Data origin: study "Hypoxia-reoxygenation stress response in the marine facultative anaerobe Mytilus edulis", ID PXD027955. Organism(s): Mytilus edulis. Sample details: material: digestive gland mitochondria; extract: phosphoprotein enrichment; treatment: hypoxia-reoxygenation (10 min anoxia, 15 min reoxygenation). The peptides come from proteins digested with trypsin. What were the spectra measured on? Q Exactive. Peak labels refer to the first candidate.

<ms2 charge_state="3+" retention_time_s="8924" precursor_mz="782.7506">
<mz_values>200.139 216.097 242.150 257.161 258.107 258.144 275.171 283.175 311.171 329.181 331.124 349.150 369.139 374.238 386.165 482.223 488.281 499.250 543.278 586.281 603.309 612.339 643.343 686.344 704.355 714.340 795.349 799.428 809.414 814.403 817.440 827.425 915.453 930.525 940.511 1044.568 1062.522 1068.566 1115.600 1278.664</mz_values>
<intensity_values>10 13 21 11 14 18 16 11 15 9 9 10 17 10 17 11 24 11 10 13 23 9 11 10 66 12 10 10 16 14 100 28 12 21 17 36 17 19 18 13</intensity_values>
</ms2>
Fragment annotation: 275.171 (y2 +QK), 374.238 (y3 +V), 488.281 (y4 +N), 603.309 (y5 +D), 704.355 (y6 +T), 817.440 (y7 +L), 930.525 (y8 +I), 1044.568 (y9 +N), 1115.600 (y10 +A), 1278.664 (y11 +Y), 216.097 (b3 +GAS), 329.181 (b4 +I), 586.281 (b6 +QE), 714.340 (b7 +Q), 827.425 (b8 +I), 940.511 (b9 +L), 1068.566 (b10 +Q), 257.161 (y2-H2O), 258.144 (y2-NH3), 686.344 (y6-H2O), 799.428 (y7-H2O), 311.171 (b4-H2O), 809.414 (b8-H2O), 242.150 (internal-IQ), 258.107 (internal-QE), 331.124 (internal-TDN), 349.150 (internal-YAN), 386.165 (internal-QEQ), 499.250 (internal-IQEQ)
Best candidate: GASIQEQILQYANILTDNVQK
Reliability: 99%
PTMs: none | Precursor error: +3.1 ppm | Bond coverage: 16 of 20 | Protein: Signal recognition particle receptor subunit beta (MEDL_28943, A0A8S3S250) | Residues: 2-22 | Observed mass: 2345.230 Da